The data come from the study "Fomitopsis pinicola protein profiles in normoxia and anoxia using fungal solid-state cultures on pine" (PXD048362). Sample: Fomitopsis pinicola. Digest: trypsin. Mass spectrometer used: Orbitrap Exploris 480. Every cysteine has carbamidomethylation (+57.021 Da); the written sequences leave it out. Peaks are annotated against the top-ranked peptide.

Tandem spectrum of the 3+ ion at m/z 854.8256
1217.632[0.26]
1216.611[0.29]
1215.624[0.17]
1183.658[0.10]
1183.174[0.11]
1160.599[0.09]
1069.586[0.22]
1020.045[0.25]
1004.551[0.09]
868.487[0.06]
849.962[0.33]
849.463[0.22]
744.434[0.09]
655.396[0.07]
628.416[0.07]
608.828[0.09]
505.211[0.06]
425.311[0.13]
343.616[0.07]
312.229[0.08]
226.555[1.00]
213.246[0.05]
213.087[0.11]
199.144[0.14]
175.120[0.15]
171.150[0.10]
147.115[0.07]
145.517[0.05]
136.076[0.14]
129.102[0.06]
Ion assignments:
mz,ion
175.120,y1
849.463,y16++
1020.045,y19++
1069.586,y20++
199.144,b2
312.229,b3
425.311,b4
171.150,a2
849.962,y16++ 13C
Candidate: VVLLVNNLGGTSELELPGVVREVR
P(correct): 0.90
Chemical formula: C113H196N32O35
Error: +0.3 ppm
Intensity explained: 34%
Cleavages seen: 6 of 23